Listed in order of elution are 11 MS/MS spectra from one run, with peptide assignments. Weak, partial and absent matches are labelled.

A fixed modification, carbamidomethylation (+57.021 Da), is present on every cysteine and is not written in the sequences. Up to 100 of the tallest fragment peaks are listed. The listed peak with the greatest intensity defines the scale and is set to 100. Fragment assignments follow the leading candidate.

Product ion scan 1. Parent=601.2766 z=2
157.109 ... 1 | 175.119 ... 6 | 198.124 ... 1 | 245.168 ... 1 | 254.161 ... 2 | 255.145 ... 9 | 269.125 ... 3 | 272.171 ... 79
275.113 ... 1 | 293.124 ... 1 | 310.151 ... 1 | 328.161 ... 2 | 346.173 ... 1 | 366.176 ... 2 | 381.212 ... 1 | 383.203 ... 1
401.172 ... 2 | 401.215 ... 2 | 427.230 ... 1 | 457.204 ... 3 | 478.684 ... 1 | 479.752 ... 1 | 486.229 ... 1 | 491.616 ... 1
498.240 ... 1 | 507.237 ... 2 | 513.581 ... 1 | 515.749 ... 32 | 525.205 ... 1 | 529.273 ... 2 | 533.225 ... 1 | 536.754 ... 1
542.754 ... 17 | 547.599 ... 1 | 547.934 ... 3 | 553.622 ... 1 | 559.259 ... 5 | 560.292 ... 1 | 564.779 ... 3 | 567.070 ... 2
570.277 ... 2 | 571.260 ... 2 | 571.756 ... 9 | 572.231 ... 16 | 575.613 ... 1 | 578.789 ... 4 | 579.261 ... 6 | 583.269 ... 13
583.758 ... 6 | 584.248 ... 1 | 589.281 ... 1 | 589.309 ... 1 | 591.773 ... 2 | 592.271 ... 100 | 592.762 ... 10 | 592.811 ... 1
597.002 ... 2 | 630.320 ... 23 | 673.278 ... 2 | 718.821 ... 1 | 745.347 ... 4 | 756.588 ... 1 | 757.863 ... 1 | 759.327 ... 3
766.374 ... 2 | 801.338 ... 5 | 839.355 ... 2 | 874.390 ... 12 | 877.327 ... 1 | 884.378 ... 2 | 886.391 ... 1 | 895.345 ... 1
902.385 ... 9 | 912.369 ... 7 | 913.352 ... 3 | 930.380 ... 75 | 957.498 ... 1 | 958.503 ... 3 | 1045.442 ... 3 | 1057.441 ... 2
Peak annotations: none
Interpretation: no confident match

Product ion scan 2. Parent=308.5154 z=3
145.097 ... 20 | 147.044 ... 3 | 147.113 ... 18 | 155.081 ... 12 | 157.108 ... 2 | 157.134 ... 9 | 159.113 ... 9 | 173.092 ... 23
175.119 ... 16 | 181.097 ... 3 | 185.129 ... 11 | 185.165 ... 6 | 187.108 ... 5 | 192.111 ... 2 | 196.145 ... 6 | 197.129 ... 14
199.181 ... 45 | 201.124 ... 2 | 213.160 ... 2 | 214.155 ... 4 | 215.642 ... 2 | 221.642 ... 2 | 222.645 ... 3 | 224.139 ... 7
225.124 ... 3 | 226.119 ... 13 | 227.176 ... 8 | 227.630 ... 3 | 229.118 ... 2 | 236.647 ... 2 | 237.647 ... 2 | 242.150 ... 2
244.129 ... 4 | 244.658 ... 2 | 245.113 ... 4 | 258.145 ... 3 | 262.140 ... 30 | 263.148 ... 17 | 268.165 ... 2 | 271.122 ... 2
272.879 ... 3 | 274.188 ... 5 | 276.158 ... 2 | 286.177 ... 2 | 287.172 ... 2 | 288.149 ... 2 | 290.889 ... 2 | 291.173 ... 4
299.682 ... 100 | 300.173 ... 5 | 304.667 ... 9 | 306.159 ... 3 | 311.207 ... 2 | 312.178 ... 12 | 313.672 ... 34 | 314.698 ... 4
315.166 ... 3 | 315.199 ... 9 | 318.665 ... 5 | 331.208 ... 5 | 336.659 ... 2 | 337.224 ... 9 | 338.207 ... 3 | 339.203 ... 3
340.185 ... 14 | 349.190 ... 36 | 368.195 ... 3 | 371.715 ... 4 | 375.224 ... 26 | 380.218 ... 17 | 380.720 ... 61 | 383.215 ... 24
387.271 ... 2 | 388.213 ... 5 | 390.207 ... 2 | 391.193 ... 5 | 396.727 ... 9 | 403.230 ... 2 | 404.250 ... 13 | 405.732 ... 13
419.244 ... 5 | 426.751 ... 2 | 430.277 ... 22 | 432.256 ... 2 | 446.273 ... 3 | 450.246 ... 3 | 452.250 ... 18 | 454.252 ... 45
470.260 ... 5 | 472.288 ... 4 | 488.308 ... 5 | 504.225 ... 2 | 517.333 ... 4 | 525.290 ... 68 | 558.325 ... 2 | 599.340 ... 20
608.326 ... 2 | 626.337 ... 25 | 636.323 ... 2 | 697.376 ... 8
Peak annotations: none
Interpretation: no peptide assigned

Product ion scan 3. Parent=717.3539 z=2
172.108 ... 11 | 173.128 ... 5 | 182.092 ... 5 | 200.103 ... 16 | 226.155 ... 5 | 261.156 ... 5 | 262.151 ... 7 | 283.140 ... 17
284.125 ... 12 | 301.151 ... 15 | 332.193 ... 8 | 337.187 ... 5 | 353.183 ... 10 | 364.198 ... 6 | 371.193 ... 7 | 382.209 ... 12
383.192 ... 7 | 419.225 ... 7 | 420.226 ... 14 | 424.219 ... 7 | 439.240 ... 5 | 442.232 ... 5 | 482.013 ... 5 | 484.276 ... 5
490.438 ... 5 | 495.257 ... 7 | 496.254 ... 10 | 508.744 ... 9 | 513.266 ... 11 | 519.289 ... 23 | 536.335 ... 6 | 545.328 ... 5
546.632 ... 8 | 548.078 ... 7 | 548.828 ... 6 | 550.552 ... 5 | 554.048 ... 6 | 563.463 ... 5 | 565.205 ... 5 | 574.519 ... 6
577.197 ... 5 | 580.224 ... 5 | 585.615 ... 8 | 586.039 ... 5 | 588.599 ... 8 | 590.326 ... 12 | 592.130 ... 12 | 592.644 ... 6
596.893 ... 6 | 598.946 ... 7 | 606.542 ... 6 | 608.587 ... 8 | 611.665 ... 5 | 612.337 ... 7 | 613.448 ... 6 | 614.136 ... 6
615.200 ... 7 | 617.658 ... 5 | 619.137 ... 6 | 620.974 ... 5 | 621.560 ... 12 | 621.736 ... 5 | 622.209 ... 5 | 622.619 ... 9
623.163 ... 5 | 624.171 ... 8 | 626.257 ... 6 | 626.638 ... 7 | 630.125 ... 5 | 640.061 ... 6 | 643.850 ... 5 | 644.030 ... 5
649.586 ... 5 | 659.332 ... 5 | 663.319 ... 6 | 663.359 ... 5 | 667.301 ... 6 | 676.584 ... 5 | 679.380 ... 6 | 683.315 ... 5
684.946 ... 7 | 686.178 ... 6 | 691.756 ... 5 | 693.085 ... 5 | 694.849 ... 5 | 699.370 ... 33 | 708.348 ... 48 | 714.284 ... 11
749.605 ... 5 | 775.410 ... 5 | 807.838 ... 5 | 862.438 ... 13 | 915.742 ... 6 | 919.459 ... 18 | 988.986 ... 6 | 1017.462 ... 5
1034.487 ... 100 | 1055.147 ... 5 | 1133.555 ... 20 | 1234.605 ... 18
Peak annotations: 262.151 = y2, 519.289 = y5, 353.183 = y7++, 1034.487 = y11, 1017.462 = y11-NH3, 508.744 = y11-H2O++, 382.209 = b4-H2O, 383.192 = b4-NH3, 708.348 = parent-H2O++
Interpretation: [Acetyl]-GTAKASGNEGVASSR
Estimated confidence: 0.45
Alternatives: GTAK[Acetyl]ASGNEGVASSR (confidence 0.10); none of these (confidence 0.45)
The site of the modification is ambiguous.

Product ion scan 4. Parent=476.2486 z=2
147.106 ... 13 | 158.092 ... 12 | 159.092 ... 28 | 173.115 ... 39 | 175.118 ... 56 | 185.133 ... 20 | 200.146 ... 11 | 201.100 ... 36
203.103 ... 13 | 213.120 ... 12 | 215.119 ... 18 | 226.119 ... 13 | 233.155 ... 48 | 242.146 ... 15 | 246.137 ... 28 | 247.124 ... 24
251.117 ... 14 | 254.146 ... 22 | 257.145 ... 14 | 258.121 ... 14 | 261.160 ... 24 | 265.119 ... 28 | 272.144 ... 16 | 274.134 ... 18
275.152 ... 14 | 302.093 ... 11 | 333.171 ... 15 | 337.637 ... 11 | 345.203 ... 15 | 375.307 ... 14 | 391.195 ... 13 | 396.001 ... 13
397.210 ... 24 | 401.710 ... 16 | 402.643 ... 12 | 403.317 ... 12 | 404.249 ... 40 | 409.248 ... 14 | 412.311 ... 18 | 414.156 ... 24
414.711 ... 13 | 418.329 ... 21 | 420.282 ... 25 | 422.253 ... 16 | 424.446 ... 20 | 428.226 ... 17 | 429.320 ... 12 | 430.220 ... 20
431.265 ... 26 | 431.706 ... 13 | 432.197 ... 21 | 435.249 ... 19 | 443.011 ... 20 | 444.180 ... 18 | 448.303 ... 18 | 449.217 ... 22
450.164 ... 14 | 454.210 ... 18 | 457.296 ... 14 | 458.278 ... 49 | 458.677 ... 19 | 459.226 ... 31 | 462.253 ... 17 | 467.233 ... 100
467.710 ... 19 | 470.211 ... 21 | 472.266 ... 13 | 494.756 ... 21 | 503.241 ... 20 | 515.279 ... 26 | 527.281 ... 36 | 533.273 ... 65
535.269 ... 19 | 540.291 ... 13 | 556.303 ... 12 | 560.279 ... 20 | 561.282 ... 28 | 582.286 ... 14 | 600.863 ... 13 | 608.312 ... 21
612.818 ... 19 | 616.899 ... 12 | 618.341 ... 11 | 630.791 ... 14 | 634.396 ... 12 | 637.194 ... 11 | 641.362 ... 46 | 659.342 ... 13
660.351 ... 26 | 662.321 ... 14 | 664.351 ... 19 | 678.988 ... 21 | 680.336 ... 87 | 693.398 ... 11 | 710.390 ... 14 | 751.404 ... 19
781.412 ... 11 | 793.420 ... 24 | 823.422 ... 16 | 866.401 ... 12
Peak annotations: 175.118 = y1, 533.273 = y5, 680.336 = y6, 793.420 = y7, 397.210 = y7++, 158.092 = y1-NH3, 662.321 = y6-H2O, 254.146 = b3-H2O
Interpretation: ASLFESAAR
Estimated confidence: 0.25
Alternatives: QPPDELPR (confidence 0.10); none of these (confidence 0.65)
Different peptides fit this precursor.

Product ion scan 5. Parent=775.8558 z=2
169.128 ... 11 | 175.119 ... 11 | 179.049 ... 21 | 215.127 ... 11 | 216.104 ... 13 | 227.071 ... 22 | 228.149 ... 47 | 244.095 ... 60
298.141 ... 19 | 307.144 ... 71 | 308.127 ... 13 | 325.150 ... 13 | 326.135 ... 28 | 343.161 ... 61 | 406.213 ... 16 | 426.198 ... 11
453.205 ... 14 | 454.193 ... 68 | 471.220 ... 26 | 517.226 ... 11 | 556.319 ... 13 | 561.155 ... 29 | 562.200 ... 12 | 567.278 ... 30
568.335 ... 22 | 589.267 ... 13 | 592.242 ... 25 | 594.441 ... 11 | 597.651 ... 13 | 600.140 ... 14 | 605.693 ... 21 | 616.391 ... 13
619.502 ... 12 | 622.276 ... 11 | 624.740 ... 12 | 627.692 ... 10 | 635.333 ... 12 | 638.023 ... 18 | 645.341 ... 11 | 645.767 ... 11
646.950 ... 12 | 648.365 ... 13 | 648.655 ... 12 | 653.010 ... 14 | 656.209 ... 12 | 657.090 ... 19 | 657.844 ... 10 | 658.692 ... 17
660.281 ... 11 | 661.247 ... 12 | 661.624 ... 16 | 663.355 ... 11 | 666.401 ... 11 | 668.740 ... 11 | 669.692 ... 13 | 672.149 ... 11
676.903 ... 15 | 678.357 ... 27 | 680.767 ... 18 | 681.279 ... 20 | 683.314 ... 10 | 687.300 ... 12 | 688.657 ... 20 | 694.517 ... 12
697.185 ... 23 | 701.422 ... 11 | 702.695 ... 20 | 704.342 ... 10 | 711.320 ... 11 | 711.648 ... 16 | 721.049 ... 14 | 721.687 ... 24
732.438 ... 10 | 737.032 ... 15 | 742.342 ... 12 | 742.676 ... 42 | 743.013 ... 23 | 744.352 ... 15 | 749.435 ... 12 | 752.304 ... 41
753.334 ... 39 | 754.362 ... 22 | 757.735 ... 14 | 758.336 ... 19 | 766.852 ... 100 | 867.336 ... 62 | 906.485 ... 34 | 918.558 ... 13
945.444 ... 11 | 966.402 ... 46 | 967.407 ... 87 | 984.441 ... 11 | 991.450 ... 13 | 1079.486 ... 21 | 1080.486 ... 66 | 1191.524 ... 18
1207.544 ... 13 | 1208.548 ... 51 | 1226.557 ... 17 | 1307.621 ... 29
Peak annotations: 179.049 = y1, 307.144 = y2, 406.213 = y3, 752.304 = y6, 867.336 = y7, 966.402 = y8, 1079.486 = y9, 1207.544 = y10, 711.320 = y12++, 244.095 = b2, 343.161 = b3, 471.220 = b4, 325.150 = b3-H2O, 326.135 = b3-NH3, 453.205 = b4-H2O, 454.193 = b4-NH3, 567.278 = b5-NH3, 967.407 = y8 isotope, 1080.486 = y9 isotope, 1208.548 = y10 isotope
Interpretation: QDVQIVDCGEVKC via the M+1 peak
Estimated confidence: 0.90
Modifications: only the fixed ones
Elemental formula: C62H104N18O24S2
Calculated mass: 1548.6912 Da

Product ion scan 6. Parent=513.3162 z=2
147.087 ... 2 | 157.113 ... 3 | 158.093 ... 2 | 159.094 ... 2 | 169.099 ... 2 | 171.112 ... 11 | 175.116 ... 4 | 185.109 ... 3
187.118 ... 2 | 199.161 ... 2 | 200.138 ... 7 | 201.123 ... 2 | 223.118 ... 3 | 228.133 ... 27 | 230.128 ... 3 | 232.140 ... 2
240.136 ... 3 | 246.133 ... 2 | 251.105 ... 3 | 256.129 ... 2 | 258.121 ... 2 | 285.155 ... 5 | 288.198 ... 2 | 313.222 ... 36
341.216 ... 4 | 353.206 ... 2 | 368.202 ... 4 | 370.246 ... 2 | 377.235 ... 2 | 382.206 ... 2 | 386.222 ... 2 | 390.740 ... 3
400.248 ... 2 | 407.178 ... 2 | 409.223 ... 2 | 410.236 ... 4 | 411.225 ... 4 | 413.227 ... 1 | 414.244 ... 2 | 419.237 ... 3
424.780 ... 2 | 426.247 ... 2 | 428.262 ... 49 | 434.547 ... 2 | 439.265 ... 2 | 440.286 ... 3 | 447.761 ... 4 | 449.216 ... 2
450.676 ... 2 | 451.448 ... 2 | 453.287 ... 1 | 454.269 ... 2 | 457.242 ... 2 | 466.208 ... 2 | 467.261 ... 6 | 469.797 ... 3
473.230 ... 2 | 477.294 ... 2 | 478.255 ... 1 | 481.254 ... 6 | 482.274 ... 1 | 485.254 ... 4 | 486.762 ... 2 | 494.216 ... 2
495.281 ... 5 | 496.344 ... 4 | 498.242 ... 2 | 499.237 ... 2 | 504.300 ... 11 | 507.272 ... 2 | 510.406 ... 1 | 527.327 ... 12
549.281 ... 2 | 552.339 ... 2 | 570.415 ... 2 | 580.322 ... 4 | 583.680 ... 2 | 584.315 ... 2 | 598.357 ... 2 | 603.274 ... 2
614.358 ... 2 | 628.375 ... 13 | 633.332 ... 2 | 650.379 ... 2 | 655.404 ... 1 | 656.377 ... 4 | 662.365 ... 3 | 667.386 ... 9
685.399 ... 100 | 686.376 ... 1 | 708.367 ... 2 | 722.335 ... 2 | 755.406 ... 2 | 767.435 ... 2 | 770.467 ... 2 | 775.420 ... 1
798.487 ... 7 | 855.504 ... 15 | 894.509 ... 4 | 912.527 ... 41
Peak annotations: none
Interpretation: unidentified

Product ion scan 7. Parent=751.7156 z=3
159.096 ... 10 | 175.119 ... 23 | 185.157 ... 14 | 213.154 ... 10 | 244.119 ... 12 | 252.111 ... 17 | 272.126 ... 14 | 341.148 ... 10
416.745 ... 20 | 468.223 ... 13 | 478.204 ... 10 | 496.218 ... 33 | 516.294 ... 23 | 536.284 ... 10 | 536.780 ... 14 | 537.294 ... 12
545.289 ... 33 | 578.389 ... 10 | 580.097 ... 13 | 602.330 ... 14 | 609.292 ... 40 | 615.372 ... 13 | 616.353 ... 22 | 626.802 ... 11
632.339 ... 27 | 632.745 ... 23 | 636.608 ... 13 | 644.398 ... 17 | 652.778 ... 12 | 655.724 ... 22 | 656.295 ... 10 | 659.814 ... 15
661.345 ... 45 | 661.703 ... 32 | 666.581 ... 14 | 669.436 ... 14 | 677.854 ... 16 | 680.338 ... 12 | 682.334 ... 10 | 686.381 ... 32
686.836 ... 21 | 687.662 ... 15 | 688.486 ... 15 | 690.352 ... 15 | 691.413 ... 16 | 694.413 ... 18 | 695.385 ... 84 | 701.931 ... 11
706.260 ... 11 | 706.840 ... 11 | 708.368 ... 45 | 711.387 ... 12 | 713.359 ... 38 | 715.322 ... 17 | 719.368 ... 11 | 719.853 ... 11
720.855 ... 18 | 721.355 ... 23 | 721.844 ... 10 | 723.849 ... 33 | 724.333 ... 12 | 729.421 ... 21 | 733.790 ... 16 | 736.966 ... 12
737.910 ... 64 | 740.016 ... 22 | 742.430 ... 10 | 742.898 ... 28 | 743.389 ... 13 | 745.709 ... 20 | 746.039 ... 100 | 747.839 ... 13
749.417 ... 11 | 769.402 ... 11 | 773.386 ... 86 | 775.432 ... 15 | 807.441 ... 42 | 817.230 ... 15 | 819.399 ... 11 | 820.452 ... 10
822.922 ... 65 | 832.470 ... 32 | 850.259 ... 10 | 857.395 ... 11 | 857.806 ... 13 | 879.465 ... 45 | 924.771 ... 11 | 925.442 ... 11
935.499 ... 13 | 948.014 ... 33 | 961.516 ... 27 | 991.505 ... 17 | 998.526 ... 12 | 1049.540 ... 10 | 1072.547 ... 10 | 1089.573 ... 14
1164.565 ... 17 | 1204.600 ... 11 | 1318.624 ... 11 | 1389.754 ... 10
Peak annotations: none
Interpretation: no confident match

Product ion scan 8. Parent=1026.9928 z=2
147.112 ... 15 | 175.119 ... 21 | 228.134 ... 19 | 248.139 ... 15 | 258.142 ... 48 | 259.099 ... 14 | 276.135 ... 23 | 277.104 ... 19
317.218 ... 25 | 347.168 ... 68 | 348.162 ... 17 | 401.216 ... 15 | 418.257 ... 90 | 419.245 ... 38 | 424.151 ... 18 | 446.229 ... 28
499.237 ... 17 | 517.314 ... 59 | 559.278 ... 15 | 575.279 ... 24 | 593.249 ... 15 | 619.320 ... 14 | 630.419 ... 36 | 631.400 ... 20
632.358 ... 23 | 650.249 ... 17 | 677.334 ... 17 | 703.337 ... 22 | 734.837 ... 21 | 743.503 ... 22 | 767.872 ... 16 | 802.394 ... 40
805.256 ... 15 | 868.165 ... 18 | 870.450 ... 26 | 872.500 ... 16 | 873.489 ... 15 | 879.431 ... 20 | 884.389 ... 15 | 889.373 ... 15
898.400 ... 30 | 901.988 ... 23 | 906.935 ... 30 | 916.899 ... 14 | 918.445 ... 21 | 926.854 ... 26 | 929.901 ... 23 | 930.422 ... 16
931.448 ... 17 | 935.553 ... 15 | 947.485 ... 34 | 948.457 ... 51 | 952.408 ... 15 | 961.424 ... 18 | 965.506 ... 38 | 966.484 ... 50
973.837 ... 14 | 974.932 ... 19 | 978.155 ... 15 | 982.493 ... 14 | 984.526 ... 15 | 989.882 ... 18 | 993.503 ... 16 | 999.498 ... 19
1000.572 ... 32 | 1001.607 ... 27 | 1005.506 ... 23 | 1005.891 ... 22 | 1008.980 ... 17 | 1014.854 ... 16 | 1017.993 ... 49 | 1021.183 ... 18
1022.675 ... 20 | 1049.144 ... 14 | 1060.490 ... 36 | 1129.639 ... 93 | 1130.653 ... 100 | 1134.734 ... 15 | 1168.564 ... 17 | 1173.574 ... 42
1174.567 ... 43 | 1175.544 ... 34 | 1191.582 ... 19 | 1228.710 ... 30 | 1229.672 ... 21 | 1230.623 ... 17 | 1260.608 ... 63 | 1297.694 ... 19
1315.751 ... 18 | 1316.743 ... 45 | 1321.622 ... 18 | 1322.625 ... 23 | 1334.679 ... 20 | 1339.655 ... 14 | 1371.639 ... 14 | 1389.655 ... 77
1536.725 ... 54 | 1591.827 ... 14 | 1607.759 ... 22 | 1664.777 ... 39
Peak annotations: 175.119 = y1, 347.168 = y3, 575.279 = y5, 703.337 = y6, 931.448 = y8, 1060.490 = y9, 1173.574 = y10, 1260.608 = y11, 258.142 = b3, 1371.639 = y12-NH3, 499.237 = b6-H2O
Interpretation: TGVMGAFQSLEEVQEVGDR via the M+1 peak
Estimated confidence: 0.90
Modifications: none
Elemental formula: C86H138N24O32S
Calculated mass: 2050.9630 Da

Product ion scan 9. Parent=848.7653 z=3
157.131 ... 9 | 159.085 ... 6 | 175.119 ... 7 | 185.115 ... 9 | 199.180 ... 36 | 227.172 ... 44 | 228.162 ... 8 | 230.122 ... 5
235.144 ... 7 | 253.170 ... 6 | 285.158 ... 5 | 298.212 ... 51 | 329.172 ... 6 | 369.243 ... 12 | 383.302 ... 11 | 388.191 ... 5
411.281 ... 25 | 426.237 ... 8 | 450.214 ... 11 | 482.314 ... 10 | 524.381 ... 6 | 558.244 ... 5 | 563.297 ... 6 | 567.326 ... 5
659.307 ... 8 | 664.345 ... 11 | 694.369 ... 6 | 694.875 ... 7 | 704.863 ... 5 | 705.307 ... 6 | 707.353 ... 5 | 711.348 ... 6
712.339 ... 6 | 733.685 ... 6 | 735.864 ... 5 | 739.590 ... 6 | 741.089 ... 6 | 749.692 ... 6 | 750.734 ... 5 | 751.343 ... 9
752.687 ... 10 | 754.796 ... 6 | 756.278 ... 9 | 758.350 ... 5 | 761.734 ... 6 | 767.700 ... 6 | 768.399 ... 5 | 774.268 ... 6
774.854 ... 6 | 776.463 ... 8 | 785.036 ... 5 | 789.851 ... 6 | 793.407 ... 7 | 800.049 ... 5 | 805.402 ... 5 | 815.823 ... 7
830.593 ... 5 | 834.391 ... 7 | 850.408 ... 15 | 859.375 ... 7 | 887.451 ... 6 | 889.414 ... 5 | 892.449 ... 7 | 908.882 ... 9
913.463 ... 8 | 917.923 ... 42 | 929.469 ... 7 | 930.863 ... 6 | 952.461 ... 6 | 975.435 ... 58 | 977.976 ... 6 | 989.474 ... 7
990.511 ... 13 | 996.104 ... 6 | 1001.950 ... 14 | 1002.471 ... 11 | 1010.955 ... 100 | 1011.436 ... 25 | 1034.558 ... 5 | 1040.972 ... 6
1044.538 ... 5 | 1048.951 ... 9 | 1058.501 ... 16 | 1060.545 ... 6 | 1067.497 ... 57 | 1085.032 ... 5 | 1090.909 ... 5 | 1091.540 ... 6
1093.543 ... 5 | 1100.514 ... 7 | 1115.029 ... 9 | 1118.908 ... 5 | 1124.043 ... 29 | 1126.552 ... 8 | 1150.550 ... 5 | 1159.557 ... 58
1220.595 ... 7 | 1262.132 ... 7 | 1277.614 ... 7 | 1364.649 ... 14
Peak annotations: 175.119 = y1, 450.214 = y4, 563.297 = y5, 664.345 = y6, 850.408 = y8, 1220.595 = y11, 1277.614 = y12, 1364.649 = y13, 889.414 = y16++, 917.923 = y17++, 298.212 = b3, 524.381 = b5, 388.191 = y7-H2O++, 1001.950 = y19-NH3++, 1058.501 = y20-NH3++, 1115.029 = y21-NH3++, 1150.550 = y22-NH3++, 199.180 = a2
Interpretation: LIALLANGEFHSGEQLGETLGMSR via the M+1 peak
Estimated confidence: 0.90
Modifications: none
Elemental formula: C110H179N31O36S
Calculated mass: 2542.2850 Da

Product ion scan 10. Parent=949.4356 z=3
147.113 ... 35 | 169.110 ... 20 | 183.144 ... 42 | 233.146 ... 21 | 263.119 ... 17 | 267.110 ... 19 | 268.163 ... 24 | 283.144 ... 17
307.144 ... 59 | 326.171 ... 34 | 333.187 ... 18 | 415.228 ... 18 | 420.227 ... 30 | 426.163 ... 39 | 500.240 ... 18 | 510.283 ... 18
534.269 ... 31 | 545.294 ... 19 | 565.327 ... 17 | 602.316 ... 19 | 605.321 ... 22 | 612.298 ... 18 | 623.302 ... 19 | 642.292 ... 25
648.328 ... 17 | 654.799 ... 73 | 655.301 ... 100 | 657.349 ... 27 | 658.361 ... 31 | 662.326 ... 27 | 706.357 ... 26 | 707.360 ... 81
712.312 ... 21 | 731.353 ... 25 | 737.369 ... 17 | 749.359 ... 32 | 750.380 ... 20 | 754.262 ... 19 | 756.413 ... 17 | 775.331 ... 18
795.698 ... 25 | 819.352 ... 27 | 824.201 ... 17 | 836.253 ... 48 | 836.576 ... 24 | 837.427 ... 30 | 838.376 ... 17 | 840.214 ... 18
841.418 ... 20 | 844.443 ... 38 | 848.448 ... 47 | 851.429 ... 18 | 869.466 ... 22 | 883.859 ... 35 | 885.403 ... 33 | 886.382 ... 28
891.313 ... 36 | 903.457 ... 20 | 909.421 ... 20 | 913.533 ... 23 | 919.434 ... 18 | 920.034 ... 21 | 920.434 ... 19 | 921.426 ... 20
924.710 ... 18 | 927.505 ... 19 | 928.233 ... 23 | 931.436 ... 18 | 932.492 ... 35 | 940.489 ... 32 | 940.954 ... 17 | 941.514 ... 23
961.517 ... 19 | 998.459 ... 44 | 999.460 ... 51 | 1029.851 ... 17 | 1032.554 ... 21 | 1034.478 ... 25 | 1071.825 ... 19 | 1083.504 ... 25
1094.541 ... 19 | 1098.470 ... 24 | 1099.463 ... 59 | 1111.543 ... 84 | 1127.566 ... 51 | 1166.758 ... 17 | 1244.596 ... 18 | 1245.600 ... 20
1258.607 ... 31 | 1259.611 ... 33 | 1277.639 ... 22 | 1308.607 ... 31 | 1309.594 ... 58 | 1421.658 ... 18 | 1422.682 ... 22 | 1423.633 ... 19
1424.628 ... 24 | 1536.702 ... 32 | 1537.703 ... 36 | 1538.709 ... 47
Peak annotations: none
Interpretation: no peptide assigned
Several fragments fit a peptide of similar m/z: FIDEHNELLFYDPLDM[Oxidation]SSQNICK (3+), giving 147.113 = y1, 307.144 = y2, 420.227 = y3, 534.269 = y4, 642.292 = b5, 662.326 = y5, 749.359 = y6, 998.459 = b8, 1111.543 = b9, 1258.607 = b10, 1536.702 = b12

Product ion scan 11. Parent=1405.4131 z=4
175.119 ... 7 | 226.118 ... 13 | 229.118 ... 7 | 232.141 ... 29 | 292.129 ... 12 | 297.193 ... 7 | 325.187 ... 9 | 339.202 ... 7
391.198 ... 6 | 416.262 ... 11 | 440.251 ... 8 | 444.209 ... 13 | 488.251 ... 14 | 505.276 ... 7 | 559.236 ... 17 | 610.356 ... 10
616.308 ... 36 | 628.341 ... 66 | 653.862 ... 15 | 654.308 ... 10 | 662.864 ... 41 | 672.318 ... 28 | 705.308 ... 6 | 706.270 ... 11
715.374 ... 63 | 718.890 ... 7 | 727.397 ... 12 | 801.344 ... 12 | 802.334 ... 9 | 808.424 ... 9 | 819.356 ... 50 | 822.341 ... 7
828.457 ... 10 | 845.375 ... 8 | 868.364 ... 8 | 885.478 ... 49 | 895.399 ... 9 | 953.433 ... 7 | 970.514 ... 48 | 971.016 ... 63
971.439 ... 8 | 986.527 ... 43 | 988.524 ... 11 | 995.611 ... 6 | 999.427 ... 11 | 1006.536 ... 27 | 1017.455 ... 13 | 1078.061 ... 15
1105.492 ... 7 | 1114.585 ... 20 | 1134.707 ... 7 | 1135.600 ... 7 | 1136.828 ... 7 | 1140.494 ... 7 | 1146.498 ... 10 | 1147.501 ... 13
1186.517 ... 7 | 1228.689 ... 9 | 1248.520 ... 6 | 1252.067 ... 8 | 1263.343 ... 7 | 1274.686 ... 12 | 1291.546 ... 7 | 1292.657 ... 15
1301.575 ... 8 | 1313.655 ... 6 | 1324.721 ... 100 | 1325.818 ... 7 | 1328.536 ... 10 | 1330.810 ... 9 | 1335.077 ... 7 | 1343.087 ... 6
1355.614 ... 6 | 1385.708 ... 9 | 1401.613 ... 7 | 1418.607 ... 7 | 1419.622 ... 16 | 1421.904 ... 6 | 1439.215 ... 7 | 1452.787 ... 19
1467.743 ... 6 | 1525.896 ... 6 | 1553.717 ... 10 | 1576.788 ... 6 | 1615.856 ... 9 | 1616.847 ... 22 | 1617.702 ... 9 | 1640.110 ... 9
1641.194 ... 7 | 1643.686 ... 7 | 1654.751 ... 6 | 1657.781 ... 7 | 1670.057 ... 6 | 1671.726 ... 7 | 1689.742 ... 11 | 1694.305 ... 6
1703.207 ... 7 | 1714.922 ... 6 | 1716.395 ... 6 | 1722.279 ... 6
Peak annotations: none
Interpretation: unknown

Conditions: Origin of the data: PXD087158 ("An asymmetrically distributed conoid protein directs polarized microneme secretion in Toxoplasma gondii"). Species sampled: Toxoplasma gondii ME49. Sample details: extract: streptavidin enrichment of biotinylated proteins, in-gel tryptic digest. The proteins had been digested by trypsin.